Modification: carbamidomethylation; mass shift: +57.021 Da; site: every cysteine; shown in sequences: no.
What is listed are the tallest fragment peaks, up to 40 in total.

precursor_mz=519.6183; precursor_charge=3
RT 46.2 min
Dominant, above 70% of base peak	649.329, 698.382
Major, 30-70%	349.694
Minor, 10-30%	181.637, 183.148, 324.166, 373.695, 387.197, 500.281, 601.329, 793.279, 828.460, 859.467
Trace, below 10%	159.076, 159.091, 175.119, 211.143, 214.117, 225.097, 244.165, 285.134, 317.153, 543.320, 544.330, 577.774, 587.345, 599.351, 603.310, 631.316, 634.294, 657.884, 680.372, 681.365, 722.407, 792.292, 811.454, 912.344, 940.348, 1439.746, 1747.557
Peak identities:
y1	175.12
y3	387.20
y4	500.28
y5	601.33
y6	698.38
y6++	349.69
b2	225.10
b3	324.17
b6	649.33
b7++	373.70
b8	859.47
y6-H2O	680.37
b6-H2O	631.32
int(LP-CO)	183.15
int(LP)	211.14
Matches:
1. SHVPDLPLPTLPDR (confidence 0.99)
Modifications: none; Share of listed intensity explained: 66%; Bond coverage: 9 of 13; Protein: GTPase-activating protein BEM3 (BEM3, P32873); Protein positions: 565-578; Taxon: Saccharomyces cerevisiae; Neutral mass: 1555.833 Da; Residues whose order the peaks leave open: S1-H2, P4-L6, P12-D13

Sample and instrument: The sample originates from Saccharomyces cerevisiae. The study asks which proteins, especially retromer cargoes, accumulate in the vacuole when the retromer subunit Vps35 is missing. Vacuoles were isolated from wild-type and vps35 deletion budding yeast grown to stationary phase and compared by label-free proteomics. Sample details: strain: BY4741; material: isolated vacuoles; genotype: vps35 deletion; time: stationary phase. Cleaved with trypsin. The fragmentation method was HCD, and the measurements were made on Orbitrap Eclipse.